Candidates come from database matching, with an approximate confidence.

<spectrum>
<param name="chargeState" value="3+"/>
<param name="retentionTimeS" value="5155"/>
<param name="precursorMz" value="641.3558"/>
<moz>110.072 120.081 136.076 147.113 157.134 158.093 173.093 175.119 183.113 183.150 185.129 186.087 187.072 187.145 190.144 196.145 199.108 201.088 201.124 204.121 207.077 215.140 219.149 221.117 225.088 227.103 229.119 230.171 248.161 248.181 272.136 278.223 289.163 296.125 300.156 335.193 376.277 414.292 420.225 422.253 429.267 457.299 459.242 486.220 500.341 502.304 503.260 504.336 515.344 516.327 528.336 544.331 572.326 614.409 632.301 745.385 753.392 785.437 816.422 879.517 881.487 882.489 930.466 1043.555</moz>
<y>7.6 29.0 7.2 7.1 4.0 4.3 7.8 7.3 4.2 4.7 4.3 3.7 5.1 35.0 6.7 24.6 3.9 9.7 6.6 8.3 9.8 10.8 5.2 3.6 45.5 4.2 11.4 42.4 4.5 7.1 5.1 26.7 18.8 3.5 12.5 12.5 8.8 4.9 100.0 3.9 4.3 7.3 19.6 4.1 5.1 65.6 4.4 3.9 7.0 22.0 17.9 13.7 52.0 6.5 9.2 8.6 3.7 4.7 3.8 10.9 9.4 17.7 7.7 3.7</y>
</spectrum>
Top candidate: (+229.16)-DNLPPILNALEVDNR
Match probability: 99%
Could also be: n/a
Formula: C81[13C]4H141N22[15N]O27; Calculated mass: 1921.0472 Da; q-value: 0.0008; Measured neutral mass: 1921.046 Da; Peptide ends: one end was not made by the enzyme
Peak annotations: b3+ 572.33; tag ion 230.17; b2+ 459.24; y2+ 289.16; a3+ 544.33; b6+ 879.52; y5+ 632.30; y6+ 745.39; y8+ 930.47; y1+ 175.12; y2-NH3+ 272.14; y4+ 503.26; y1-NH3+ 158.09; y7+ 816.42; y9+ 1043.56

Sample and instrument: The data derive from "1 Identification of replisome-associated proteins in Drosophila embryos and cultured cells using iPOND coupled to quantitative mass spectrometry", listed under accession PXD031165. Organism(s): Drosophila melanogaster. The sample: extract: iPOND streptavidin pull-down of EdU-labelled nascent chromatin; multiplexed conditions: EdU pulse and thymidine chase replicates. Enzyme used for proteolysis: trypsin. The method of fragmentation was HCD.